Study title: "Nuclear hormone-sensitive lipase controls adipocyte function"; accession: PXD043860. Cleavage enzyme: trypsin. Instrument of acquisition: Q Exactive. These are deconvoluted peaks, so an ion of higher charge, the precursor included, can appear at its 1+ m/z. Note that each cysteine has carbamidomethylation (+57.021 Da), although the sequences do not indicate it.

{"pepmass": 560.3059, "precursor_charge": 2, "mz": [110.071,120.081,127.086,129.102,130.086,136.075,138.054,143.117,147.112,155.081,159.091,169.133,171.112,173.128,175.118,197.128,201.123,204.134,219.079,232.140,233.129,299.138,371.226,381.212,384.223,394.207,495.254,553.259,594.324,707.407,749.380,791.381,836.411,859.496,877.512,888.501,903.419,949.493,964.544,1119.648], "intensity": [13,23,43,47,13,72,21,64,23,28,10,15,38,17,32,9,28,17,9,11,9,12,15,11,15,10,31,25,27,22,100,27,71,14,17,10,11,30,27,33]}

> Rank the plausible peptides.
GIISPVGDAYK
Reliability: 0.99

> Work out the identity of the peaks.
749.380 is y7; 136.075 is immonium Y; 836.411 is y8; 143.117 is a2; 129.102 is y1-H2O; 171.112 is b2; 949.493 is y9; 201.123 is internal IS; 553.259 is y5; 147.112 is y1; 173.128 is internal IS-CO; 371.226 is b4; 169.133 is internal PV-CO; 130.086 is y1-NH3; 381.212 is y3; 197.128 is internal PV

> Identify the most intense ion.
m/z 749.380 is assigned as y7, that is, the last 7 residues (PVGDAYK), charge 1+.

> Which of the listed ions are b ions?
b2 and b4.

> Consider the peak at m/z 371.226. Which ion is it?
That peak, m/z 371.226, is b4: the first 4 residues (GIIS), charge 1+.